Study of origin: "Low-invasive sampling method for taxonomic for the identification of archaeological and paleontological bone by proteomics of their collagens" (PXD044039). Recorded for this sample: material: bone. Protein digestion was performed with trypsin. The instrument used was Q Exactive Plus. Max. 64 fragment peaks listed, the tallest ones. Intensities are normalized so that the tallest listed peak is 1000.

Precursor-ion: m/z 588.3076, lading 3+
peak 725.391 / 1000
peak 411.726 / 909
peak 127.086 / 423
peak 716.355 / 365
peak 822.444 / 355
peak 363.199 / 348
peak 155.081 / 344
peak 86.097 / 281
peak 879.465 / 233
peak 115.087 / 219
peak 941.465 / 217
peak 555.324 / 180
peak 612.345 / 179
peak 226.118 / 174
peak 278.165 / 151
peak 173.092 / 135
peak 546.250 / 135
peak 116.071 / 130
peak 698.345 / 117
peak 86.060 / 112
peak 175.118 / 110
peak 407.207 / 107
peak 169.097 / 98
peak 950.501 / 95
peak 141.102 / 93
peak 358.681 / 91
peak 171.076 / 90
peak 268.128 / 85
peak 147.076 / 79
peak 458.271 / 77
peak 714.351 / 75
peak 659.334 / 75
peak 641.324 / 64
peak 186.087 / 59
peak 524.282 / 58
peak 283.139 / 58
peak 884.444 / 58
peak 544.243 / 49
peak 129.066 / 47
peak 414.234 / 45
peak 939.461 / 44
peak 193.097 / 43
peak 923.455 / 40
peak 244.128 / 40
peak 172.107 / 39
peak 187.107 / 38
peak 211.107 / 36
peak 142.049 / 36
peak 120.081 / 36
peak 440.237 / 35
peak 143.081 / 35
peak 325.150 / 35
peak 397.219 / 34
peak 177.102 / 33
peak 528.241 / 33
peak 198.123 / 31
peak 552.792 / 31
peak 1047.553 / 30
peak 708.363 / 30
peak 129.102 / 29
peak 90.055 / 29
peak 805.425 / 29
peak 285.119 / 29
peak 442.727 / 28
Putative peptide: GLKGDQGDLGPP[Oxidation]GPP[Oxidation]GLR [40%]
Explained peaks:
175.118: y1
458.271: y4
555.324: y5
278.165: y5(2+)
612.345: y6
725.391: y7
363.199: y7(2+)
822.444: y8
411.726: y8(2+)
879.465: y9
440.237: y9(2+)
884.444: b9
442.727: b9(2+)
941.465: b10
708.363: y7-17
805.425: y8-17
141.102: b3-18(2+)
923.455: b10-18
127.086: internal-GP-28
143.081: internal-P[Oxidation]G-28
155.081: internal-GP
171.076: internal-P[Oxidation]G
186.087: internal-QG
211.107: internal-PP[Oxidation]
268.128: internal-GPP[Oxidation]
325.150: internal-GPP[Oxidation]G
414.234: internal-LKGD
86.097: immonium L/I